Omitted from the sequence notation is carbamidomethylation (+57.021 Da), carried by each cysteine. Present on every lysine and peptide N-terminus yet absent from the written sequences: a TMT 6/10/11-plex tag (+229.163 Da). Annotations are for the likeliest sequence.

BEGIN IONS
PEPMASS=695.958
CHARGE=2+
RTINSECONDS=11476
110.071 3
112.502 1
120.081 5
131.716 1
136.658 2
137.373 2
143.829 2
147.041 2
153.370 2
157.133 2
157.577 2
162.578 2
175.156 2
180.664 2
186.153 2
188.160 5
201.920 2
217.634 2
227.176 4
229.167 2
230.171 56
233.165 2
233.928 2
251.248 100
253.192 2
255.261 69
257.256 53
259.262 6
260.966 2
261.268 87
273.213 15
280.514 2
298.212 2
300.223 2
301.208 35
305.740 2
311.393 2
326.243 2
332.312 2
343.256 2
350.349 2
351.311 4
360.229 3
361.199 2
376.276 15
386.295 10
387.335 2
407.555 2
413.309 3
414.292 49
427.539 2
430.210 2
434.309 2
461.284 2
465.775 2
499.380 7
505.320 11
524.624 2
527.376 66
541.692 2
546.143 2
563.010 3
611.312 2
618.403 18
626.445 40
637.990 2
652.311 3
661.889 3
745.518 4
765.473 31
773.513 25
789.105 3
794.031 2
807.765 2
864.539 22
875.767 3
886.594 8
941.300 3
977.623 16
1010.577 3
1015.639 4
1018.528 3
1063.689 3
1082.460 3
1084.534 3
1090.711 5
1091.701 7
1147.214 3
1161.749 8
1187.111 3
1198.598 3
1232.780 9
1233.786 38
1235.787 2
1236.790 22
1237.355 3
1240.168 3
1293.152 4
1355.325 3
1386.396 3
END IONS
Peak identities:
Imm-F	120.081
tag ion	230.171
a1	273.213
b1	301.208
internal-LLV	326.243
internal-LVF	360.229
y1	376.276
a2	386.295
b2	414.292
a3	499.380
y2	505.320
b3	527.376
y3	618.403
b4	626.445
a5	745.518
y4	765.473
b5	773.513
y5	864.539
b6	886.594
y6	977.623
b7	1015.639
y7	1090.711
Likeliest peptide: ALLVFLEK
How sure: very strong
Modifications: only the fixed ones
Molecular formula: C62[13C]8H117N11[15N]2O15
Explained intensity: 45%
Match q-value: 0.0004
Protein: Phenylalanyl-tRNA synthetase beta chain (MGAL_10B005185, A0A8B6HDM8)
Protein positions: 73-80
Residues the ladder does not order: none

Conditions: The sample analysed here came from Mytilus galloprovincialis. Experimental condition: run type: fraction series; material: gills; mixed conditions: control, solvent control (acetone) and TDCPP 10 µg/L at 7 and 28 days; extract: high pH reversed-phase peptide fraction; fraction: fraction 8. The peptides result from digestion with trypsin. Spectra were acquired on LTQ Orbitrap Elite.